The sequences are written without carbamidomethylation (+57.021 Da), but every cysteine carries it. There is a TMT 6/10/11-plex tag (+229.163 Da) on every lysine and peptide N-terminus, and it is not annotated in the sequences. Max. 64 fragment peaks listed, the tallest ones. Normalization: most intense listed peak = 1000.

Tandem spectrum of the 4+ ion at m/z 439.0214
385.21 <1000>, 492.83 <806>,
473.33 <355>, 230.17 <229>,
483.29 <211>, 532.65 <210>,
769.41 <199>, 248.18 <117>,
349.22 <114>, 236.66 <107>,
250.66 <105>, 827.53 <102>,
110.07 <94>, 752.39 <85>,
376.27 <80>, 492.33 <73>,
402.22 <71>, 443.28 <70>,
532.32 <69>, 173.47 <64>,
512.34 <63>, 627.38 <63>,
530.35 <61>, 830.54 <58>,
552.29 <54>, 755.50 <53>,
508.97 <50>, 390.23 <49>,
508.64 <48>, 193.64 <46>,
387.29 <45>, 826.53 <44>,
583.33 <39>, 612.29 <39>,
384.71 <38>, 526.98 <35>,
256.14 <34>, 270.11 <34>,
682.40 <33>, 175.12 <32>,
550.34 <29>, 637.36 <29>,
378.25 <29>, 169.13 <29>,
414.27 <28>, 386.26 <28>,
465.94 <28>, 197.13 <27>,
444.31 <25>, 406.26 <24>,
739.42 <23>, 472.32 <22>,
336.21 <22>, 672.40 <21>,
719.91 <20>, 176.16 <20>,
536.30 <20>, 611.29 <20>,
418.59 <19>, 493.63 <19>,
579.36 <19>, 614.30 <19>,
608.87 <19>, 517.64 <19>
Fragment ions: none made
First choice: unidentified

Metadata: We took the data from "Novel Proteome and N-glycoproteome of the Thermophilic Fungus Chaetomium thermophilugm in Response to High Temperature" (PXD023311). The specimen is from Thermochaetoides thermophila. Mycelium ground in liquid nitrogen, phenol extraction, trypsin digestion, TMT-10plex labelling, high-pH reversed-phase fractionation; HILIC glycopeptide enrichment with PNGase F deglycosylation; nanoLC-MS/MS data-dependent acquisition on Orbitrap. Sample details: strain: CGMCC 3.17990; material: mycelium; medium: CCM medium; time: 3 days growth; temperature: 30, 50 and 55 °C mixed in one TMT set; fraction: 17. The protease used was trypsin. These are HCD spectra acquired on Q Exactive Plus.